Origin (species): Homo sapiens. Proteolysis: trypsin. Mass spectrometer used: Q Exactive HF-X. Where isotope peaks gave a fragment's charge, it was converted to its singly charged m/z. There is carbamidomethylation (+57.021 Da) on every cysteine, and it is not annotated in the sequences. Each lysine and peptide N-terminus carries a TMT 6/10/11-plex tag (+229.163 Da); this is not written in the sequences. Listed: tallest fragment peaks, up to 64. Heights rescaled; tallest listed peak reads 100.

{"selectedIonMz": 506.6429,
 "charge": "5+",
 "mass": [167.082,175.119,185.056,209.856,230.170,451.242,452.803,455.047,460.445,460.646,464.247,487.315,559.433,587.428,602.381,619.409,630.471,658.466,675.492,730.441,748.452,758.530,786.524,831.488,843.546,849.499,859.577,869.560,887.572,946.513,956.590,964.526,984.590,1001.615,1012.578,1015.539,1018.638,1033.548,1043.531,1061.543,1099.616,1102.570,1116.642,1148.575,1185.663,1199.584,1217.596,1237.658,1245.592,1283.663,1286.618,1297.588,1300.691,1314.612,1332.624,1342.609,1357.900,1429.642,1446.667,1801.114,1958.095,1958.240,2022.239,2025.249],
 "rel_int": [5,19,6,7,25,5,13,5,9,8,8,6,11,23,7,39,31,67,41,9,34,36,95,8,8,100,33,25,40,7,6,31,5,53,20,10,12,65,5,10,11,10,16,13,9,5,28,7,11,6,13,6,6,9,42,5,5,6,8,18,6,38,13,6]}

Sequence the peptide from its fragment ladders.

The neutral mass of the precursor (m/z 506.6429, 5+) is 2528.178 Da.

y ladder from the C-terminus, baseline water + proton = 19.018:
y1 175.119: +156.101 = R
y3 619.409: +444.290 = a gap (could be K(+229.16) + S, in either order)
y4 748.452: +129.043 = E
y5 849.499: +101.047 = T
y6 964.526: +115.027 = D
Intact peptide (MH+) less the final y ion: 1564.66 = an unread stretch

b series | from N-terminus | start H+ (1.007):
b1 587.428: +586.421 = K(+229.16) with the terminal +229.16
b2 658.466: +71.038 = A
b3 786.524: +128.058 = Q
b4 887.572: +101.048 = T
b5 1001.615: +114.043 = N
b6 1116.642: +115.027 = D

Between the cleavages of b 1116.642 and y 964.526, by the precursor mass: 449.02 = an unread stretch

Sequence with mass gaps: KAQTND[449.02 Da]DTE[444.290 Da]R.

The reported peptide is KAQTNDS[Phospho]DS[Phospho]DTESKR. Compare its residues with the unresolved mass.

S[Phospho]DS[Phospho] weighs 449.024, for the gap of 449.02.
SK[TMT6plex] weighs 444.290, for the gap of 444.290.
Whole peptide: calculated 2528.177 Da, measured 2528.178.

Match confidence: 99%
Assignments: 175.12 (y1) | 230.17 (intact tag) | 559.43 (a1) | 587.43 (b1) | 602.38 (y3-17) | 619.41 (y3) | 630.47 (a2) | 658.47 (b2) | 730.44 (y4-18) | 748.45 (y4) | 758.53 (a3) | 786.52 (b3) | 831.49 (y5-18) | 849.50 (y5) | 859.58 (a4) | 869.56 (b4-18) | 887.57 (b4) | 946.51 (y6-18) | 964.53 (y6) | 984.59 (b5-17) | 1001.62 (b5) | 1033.55 (y7-98) | 1099.62 (b6-17) | 1116.64 (b6) | 1148.58 (y8-98) | 1185.66 (b7-98) | 1300.69 (b8-98)